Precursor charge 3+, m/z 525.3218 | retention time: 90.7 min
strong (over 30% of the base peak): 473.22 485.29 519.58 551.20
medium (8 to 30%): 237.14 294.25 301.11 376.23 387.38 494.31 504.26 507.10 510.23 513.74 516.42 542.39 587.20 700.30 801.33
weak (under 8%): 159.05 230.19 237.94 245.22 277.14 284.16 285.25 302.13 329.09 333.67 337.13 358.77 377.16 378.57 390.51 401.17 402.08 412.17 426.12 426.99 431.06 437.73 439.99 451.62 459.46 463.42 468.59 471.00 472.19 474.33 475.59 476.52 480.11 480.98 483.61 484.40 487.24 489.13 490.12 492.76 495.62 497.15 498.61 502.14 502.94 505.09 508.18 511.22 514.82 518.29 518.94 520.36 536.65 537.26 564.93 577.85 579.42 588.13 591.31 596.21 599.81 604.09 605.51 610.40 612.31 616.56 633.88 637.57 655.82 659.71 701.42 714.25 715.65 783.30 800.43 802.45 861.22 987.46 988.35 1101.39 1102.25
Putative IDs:
1) [TMT6plex]-FLPLTWNPK[TMT6plex] (99%)
Formula: C72[13C]8H122N14[15N]2O16; Precursor error: +0.1 ppm; Source protein: Contactin associated protein-like 3 (Cntnap3, E9PY62); Stretches of unproven order: F1-L2, P3-L4, W6-N7
Annotated peaks: 519.58 -> precursor-H2O+++ | 473.22 -> y2+ | 485.29 -> b6-H2O++ or y6-H2O++ | 551.20 -> b7++ | 801.33 -> b5+ | 494.31 -> y6++ or b6++ | 387.38 -> y4++ | 542.39 -> b7-H2O++ or y7++ | 587.20 -> y3+ or b3+ | 237.14 -> y2++ | 376.23 -> y1+ | 700.30 -> b4+ | 294.25 -> y3++ or b3++ | 490.12 -> b2+ | 802.45 -> b5+ isotope | 783.30 -> b5-H2O+ | 474.33 -> y2+ isotope | 401.17 -> b5++ | 1101.39 -> b7+ | 437.73 -> y5++ | 472.19 -> b2-H2O+ | 701.42 -> b4+ isotope | 159.05 -> W immonium | 1102.25 -> b7+ isotope

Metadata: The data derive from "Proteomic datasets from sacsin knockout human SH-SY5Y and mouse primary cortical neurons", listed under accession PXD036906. The sample was prepared from Mus musculus. The peptides come from proteins digested with trypsin. Fragmentation by CID. Fragment masses are of low resolution, good to about 0.5 m/z.